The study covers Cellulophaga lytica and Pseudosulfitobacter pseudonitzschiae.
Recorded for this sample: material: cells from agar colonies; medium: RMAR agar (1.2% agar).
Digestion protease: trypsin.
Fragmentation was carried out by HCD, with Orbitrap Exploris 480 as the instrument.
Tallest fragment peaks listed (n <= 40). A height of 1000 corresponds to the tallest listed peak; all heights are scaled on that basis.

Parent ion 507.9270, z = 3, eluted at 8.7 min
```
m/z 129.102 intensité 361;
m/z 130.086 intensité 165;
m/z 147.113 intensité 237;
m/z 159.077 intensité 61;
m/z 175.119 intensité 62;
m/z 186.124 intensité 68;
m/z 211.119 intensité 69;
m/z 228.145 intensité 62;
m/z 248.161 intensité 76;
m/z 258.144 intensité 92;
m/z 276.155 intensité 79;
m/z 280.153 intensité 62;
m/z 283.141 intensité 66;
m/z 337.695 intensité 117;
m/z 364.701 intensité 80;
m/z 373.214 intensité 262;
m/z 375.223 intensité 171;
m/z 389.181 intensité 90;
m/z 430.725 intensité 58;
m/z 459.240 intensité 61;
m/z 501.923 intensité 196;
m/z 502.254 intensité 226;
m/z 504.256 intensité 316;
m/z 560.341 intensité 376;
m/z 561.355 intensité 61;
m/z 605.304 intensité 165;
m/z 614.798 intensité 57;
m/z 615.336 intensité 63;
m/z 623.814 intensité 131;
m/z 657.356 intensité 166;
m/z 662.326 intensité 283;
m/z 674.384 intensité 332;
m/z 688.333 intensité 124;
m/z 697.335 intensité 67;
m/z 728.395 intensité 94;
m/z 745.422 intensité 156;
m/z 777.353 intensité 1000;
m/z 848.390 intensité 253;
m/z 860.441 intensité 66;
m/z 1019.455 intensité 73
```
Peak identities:
m/z 147.113: y1
m/z 276.155: y2
m/z 375.223: y3
m/z 560.341: y5
m/z 674.384: y6
m/z 337.695: y6 2+
m/z 745.422: y7
m/z 373.214: y7 2+
m/z 860.441: y8
m/z 430.725: y8 2+
m/z 459.240: y9 2+
m/z 228.145: b2
m/z 504.256: b4
m/z 605.304: b5
m/z 662.326: b6
m/z 777.353: b7
m/z 389.181: b7 2+
m/z 848.390: b8
m/z 1019.455: b10
m/z 623.814: b12 2+
m/z 688.333: b13 2+
m/z 129.102: y1-H2O
m/z 130.086: y1-NH3
m/z 258.144: y2-H2O
m/z 657.356: y6-NH3
m/z 728.395: y7-NH3
m/z 364.701: y7-NH3 2+
m/z 211.119: b2-NH3
m/z 501.923: prec-H2O 3+
m/z 502.254: prec-NH3 3+
m/z 159.077: TG internal
m/z 186.124: GK internal
Call: ARFETGDANGKVEK
Certainty: confident
Mods: none | Calculated monoisotopic mass: 1520.7583 Da | Mass error: +0.6 ppm | Bond coverage: 11 of 13 | From protein: Gliding motility-associated protein GldM (Celly_0757, F0RCB2) | Protein positions: 161-174 | Measured neutral mass: 1520.759 Da | Stretches of unproven order: A1-R2, F3-E4